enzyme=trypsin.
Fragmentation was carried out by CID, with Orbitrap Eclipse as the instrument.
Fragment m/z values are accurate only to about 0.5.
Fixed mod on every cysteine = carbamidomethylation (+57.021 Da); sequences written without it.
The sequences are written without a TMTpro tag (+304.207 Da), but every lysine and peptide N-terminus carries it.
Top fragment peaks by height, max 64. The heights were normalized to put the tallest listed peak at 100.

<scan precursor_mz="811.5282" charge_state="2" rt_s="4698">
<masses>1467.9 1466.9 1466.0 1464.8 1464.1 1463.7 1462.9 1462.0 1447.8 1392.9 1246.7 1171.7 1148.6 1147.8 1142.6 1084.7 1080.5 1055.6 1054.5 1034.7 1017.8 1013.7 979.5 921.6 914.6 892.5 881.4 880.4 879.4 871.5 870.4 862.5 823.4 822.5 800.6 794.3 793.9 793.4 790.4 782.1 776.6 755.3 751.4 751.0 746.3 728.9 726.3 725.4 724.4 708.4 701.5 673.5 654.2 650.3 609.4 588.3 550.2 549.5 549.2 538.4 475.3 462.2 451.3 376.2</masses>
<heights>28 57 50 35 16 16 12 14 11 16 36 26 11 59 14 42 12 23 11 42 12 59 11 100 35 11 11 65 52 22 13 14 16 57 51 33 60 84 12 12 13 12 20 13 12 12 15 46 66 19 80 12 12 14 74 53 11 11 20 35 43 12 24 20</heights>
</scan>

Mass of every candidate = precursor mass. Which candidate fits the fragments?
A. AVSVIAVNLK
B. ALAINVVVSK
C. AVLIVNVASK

Result: C, AVLIVNVASK.

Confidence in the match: 0.85
Lower-ranked matches: AVLLVNVASK (prob. 0.15)
Peak assignments under the best match:
y6+	921.6
b4+	701.5
y3+	609.4
y8+	1147.8
b7+	1013.7
y5+	822.5
b3+	588.3
b5+	800.6
b2+	475.3
y7+	1034.7
b8+	1084.7
y9+	1246.7
y2+	538.4
b6+	914.6
b9+	1171.7
y1+	451.3
b1+	376.2
y4+	708.4
y5+ 13C	823.4
a4+	673.5
y8+ 13C	1148.6